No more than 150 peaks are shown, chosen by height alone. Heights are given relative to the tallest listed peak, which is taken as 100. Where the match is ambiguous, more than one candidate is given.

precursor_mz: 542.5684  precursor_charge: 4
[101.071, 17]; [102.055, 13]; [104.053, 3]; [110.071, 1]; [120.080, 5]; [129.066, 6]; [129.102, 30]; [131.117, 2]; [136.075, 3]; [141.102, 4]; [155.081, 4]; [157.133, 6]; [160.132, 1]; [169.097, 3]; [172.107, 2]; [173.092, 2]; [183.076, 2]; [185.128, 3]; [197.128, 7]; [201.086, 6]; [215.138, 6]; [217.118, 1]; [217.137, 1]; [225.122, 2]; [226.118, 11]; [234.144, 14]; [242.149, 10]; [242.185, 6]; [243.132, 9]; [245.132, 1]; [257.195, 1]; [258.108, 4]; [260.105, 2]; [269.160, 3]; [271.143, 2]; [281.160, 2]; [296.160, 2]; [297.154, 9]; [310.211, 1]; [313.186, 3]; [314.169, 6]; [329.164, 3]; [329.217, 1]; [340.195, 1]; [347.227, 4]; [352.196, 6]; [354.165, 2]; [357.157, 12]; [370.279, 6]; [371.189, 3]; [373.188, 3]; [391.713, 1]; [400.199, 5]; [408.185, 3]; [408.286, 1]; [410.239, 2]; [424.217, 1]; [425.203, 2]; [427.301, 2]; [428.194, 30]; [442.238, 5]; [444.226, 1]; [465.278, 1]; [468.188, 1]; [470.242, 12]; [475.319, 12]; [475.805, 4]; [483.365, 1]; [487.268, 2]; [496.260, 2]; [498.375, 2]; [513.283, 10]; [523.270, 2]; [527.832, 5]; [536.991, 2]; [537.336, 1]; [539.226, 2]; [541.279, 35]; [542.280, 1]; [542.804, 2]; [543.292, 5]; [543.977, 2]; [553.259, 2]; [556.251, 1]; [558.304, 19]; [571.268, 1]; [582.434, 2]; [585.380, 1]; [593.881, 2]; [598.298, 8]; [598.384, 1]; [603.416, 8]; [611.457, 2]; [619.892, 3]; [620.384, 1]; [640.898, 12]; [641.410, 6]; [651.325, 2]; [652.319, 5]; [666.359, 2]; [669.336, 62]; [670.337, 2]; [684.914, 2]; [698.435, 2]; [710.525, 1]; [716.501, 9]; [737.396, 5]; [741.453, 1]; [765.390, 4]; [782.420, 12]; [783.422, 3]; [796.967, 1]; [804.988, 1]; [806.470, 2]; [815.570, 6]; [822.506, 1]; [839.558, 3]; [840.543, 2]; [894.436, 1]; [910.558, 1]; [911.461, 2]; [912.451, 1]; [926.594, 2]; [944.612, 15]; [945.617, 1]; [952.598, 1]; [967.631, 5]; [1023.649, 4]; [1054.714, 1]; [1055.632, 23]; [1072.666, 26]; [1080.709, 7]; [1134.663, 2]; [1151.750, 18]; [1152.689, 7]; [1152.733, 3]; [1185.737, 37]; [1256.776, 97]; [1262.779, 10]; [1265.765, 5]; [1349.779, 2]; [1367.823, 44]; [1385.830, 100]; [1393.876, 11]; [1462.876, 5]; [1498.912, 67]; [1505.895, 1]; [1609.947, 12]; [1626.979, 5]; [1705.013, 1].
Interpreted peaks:
y2 +KS	234.14
y3 +L	347.23
y4 +K	475.32
y5 +K	603.42
y6 +L	716.50
y7 +V	815.57
y7++	408.29
y8 +E	944.61
y9 +Q	1072.67
y11 +AL	1256.78
y12 +E	1385.83
y13 +I	1498.91
y14 +Q	1626.98
b2 +AP	169.10
b3 +G	226.12
b4 +A	297.15
b5 +M	428.19
b7 +LQ	669.34
b8 +I	782.42
b9 +E	911.46
y2-NH3	217.12
y3-H2O	329.22
y8-H2O	926.59
y9-NH3	1055.63
y9-H2O++	527.83
y11-H2O++	619.89
y11-NH3++	620.38
y12-H2O	1367.82
y13-NH3++	741.45
y14-NH3	1609.95
y14-H2O++	804.99
b6-H2O	523.27
b7-H2O	651.33
b8-NH3	765.39
b9-NH3	894.44
a2	141.10
a4	269.16
a5	400.20
internal GA	129.07
internal PG	155.08
internal AL-CO	157.13
internal EA-CO	173.09
internal EA-H2O	183.08
internal AL	185.13
internal EA	201.09
internal IE-CO	215.14
internal ML-CO	217.14
internal IE-H2O	225.12
internal LQ	242.15
internal LK	242.19
internal IE	243.13
internal ML	245.13
internal KK	257.20
internal QE	258.11
internal GAM	260.11
internal IEA-H2O	296.16
internal ALQ	313.19
internal IEA	314.17
internal PGAM	357.16
internal LKK	370.28
internal QIE	371.19
internal MLQ	373.19
internal AMLQ	444.23
internal PGAML	470.24
internal LKKL	483.37
internal KKLK	498.38
internal PGAMLQ	598.30
imm. Q	101.07
imm. E	102.06
imm. M	104.05
b7 iso1	670.34
b8 iso1	783.42
y8 iso1	945.62
Best candidate: APGAMLQIEALQEVLKKLKS (99%)
Modified residues: none | Monoisotopic mass: 2166.2446 Da | Bond coverage: 16 of 19 | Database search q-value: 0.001 | Protein: Cocaine- and amphetamine-regulated transcript protein (Cartpt, P56388) | Taxon: Mus musculus | Order taken from the database: A1-P2, A10-L11, K19-S20

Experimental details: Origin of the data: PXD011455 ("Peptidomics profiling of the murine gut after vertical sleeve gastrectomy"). Sample from Mus musculus. Note that the peptides were measured with no protease digestion. Acquired on Q Exactive.